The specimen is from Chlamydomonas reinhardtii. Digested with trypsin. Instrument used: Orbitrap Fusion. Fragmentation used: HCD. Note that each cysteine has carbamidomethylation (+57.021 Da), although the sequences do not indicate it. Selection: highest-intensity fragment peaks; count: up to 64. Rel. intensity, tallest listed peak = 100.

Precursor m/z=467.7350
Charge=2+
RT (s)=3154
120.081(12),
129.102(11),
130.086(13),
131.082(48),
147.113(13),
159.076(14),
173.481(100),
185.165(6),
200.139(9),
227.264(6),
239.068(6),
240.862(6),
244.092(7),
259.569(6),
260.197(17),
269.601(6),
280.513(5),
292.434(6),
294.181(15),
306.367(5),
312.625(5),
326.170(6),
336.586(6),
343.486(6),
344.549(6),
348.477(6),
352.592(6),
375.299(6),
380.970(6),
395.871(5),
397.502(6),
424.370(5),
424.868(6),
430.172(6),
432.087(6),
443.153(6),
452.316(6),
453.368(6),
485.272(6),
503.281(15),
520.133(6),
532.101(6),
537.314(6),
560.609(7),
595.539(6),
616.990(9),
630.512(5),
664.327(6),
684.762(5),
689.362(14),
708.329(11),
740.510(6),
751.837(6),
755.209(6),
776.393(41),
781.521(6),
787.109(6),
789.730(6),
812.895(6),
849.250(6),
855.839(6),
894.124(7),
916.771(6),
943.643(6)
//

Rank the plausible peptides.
{"SASWQDLK": "99%"}

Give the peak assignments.
y1 147.113 | y2 260.197 | y4 503.281 | y5 689.362 | y6 776.393 | b2 159.076 | y1-H2O 129.102 | y1-NH3 130.086 | y4-H2O 485.272 | a2 131.082 | int WQD 430.172

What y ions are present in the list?
y1, y2, y4, y5 and y6.

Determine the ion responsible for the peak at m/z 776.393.
That peak, m/z 776.393, is y6: the last 6 residues (SWQDLK), charge 1+.